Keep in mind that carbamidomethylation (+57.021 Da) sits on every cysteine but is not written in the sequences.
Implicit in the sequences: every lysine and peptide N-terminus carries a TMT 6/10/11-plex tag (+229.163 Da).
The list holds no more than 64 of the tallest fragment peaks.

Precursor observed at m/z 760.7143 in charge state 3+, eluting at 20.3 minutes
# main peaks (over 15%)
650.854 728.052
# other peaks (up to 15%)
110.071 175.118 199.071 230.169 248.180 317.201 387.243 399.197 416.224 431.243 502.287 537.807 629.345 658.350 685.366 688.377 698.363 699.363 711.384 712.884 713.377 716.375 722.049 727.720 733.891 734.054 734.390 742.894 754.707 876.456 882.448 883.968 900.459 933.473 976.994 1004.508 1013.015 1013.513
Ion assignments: 175.118: y1, 416.224: y4, 387.243: y5++, 502.287: y7++, 537.807: y8++, 650.854: y10++, 317.201: b1, 431.243: b2, 629.345: b4, 716.375: b5, 399.197: y4-NH3, 685.366: y11-H3PO4++, 733.891: y12-H3PO4++, 876.456: y15-H3PO4++, 933.473: y16-H3PO4++, 698.363: b5-H2O, 882.448: b7-H3PO4, 883.968: b13-H3PO4++, 688.377: a5, 728.052: precursor-H3PO4+++, 754.707: precursor-H2O+++, 230.169: tag ion
Putative peptide: SNPTSPS(ph)PEATEKPGSR (prob. 0.98)
Modifications: phosphorylation on S7
Error: +0.4 ppm
Order not shown by the fragments: P3-T4, P6-S7, P8-E9, T11-E12, P14-S16

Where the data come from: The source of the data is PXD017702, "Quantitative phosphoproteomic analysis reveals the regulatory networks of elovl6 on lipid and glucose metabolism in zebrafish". The sample under study is from Danio rerio. The study asks how loss of the fatty acid elongase elovl6 rewires lipid and glucose metabolism in zebrafish liver. Livers of wild-type and elovl6 knockout fish (three fish pooled per sample, three samples per genotype) were analysed by transcriptomics, TMT proteomics and TMT phosphoproteomics. These runs are high-pH fractions of one TMT-labelled, phosphopeptide-enriched pool holding both genotypes. Conditions of this sample: material: liver; extract: IMAC phosphopeptide enrichment; tmt mix: wild type and elovl6 knockout livers. Protein cleavage by trypsin. Data were collected with HCD fragmentation on Q Exactive Plus.